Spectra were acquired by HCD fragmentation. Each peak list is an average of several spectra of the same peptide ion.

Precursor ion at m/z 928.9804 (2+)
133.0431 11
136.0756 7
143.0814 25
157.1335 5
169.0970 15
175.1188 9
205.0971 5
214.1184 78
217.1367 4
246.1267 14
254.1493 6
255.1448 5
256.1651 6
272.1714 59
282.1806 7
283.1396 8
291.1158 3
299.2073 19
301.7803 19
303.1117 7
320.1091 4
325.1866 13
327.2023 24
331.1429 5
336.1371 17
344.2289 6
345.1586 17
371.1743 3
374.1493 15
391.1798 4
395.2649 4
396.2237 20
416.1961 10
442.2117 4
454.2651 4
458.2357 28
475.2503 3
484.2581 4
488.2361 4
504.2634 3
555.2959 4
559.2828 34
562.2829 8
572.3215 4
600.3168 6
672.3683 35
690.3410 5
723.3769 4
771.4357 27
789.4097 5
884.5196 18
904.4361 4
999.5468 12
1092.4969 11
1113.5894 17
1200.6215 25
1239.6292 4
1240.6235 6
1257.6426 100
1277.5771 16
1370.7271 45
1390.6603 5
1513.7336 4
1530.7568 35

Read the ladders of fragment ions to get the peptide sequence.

Neutral precursor mass: 1855.946 Da, from m/z 928.9804 at charge 2+.

The y ladder begins at 19.018 (water plus a proton) and is read from the C-terminus:
y1 175.1188: +156.1010 = R
y2 272.1714: +97.0526 = P
y 458.2357: +186.0643 = possibly W, or A + D, or E + G (order not shown)
y 559.2828: +101.0471 = T
y 672.3683: +113.0855 = L/I
y 771.4357: +99.0674 = V
y 884.5196: +113.0839 = L/I
y 999.5468: +115.0272 = D
y 1113.5894: +114.0426 = N
y 1200.6215: +87.0321 = S
y 1257.6426: +57.0211 = G
y 1370.7271: +113.0845 = L/I
y 1530.7568: +160.0297 = possibly C + G (order not shown)
The last y ion falls 326.20 short of MH+, which corresponds to an open gap

The b ladder begins at 1.007 (a proton) and is read from the N-terminus:
b2 143.0814: +142.0741 = tentatively A + A
b3 214.1184: +71.0370 = A
b4 327.2023: +113.0839 = L/I
b6 600.3168: +273.1145 = possibly S + W (order not shown)

What the steps support is <gap 142.0741>AL<gap 160.0297>LGSNDLVLT<gap 186.0643>PR; they leave the rest open. Read L as L or I.

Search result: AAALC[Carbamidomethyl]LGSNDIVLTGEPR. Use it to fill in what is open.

142.0741 Da is AA, whose residues add up to 142.074.
160.0297 Da is C[Carbamidomethyl], whose residues add up to 160.031.
186.0643 Da is GE, whose residues add up to 186.064.
The peptide's calculated mass is 1855.946 Da.

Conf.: confident, 99%
Explained peaks: 175.1188 y1 +R, 272.1714 y2 +P, 458.2357 y4 +GE, 559.2828 y5 +T, 672.3683 y6 +L, 771.4357 y7 +V, 884.5196 y8 +I, 999.5468 y9 +D, 1113.5894 y10 +N, 1200.6215 y11 +S, 1257.6426 y12 +G, 1370.7271 y13 +L, 1530.7568 y14 +C[Carbamidomethyl], 143.0814 b2 +AA, 214.1184 b3 +A, 327.2023 b4 +L, 600.3168 b6 +C[Carbamidomethyl]L, 255.1448 y2-NH3, 1239.6292 y12-H2O, 1240.6235 y12-NH3, 1513.7336 y14-NH3, 299.2073 a4, 572.3215 a6, 256.1651 AAL internal, 331.1429 C[Carbamidomethyl]LG internal, 345.1586 ALC[Carbamidomethyl] internal, 416.1961 AALC[Carbamidomethyl] internal, 133.0431 imm C(cam)